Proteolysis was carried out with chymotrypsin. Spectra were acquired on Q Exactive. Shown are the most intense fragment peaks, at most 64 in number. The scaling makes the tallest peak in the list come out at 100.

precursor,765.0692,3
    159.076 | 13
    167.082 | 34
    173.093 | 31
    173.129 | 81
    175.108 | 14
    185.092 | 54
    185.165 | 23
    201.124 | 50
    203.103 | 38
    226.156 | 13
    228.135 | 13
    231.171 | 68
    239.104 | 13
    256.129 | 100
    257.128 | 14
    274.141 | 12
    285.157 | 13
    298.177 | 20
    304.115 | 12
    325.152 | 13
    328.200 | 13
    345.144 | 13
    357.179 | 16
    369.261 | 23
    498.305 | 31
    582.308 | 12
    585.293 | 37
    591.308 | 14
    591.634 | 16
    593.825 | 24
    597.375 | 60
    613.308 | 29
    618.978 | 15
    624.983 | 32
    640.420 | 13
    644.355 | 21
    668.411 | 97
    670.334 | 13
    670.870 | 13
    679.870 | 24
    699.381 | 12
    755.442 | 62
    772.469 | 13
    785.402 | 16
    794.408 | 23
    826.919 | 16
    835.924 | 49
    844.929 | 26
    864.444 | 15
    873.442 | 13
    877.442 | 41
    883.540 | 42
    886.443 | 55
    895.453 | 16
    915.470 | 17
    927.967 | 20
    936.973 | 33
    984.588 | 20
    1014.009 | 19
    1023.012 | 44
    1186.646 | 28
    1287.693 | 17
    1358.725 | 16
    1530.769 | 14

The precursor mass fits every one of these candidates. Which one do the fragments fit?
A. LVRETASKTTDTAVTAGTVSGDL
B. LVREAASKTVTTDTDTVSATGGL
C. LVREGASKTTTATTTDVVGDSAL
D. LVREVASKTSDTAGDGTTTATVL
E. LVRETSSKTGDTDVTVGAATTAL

D, LVREVASKTSDTAGDGTTTATVL. Per candidate, the matched b and y ions number 3 for A, 2 for B, 2 for C, 18 for D and 2 for E.

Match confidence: 99%
Fragment ions: 159.076 [int(AS)] | 173.093 [int(TA)] | 173.129 [int(TV-CO)] | 175.108 [int(TT-CO)] | 185.092 [int(TT-H2O)] | 185.165 [a2] | 201.124 [int(TV)] | 203.103 [int(TT)] | 231.171 [y2] | 256.129 [int(TTA-H2O)] | 274.141 [int(TTA)] | 304.115 [int(TSD)] | 345.144 [int(DTAG)] | 369.261 [b3] | 498.305 [b4] | 593.825 [b11²⁺] | 597.375 [b5] | 640.420 [a6] | 644.355 [b12²⁺] | 668.411 [b6] | 670.870 [b13-H2O²⁺] | 679.870 [b13²⁺] | 699.381 [b14-H2O²⁺] | 755.442 [b7] | 785.402 [b16-H2O²⁺] | 794.408 [b16²⁺] | 835.924 [b17-H2O²⁺] | 844.929 [b17²⁺] | 883.540 [b8] | 886.443 [b18-H2O²⁺] | 895.453 [b18²⁺] | 936.973 [b19-H2O²⁺] | 984.588 [b9] | 1023.012 [b21-H2O²⁺] | 1186.646 [b11] | 1287.693 [b12] | 1358.725 [b13] | 1530.769 [b15]